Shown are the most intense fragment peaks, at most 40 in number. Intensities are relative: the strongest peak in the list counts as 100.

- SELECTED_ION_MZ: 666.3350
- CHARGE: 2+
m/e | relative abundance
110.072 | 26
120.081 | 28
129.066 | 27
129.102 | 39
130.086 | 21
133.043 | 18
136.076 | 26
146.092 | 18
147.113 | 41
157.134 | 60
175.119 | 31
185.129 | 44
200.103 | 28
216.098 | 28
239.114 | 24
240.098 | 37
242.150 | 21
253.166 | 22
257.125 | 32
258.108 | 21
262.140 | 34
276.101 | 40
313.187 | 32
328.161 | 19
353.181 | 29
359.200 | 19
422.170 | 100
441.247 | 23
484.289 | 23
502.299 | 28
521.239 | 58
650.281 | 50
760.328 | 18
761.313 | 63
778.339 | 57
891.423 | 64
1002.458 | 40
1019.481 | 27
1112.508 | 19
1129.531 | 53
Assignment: LAQQIQEVC[Carbamidomethyl]DK [99%]
Modifications: carbamidomethylation on C9
Molecular formula: C55H94N16O20S
Calculated mass: 1330.6551 Da
Precursor neutral mass: 1330.655 Da
Specificity: one end was not made by the enzyme
Order taken from the database: L1-A2
Fragment annotation:
- 147.113: y1
- 262.140: y2
- 422.170: y3
- 521.239: y4
- 650.281: y5
- 778.339: y6
- 891.423: y7
- 1019.481: y8
- 185.129: b2
- 313.187: b3
- 441.247: b4
- 129.102: y1-H2O
- 130.086: y1-NH3
- 760.328: y6-H2O
- 761.313: y6-NH3
- 1002.458: y8-NH3
- 1129.531: y9-H2O
- 157.134: a2
- 200.103: internal AQ
- 240.098: internal QE-H2O
- 242.150: internal QI
- 257.125: internal QQ
- 258.108: internal QE
- 328.161: internal AQQ
- 133.043: imm(C(cam))

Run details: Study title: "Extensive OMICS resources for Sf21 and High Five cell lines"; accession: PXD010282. Organisms in this study: Spodoptera frugiperda and Trichoplusia ni. The sample: strain: Sf21; material: cells; extract: tryptic peptides, high pH reversed-phase prefractionated; method: MaxQuant Andromeda peak list, HCD FTMS. Proteins were subjected to digestion with trypsin. Peaks come from MaxQuant's processed lists, in which most multiply charged fragments are given as 1+.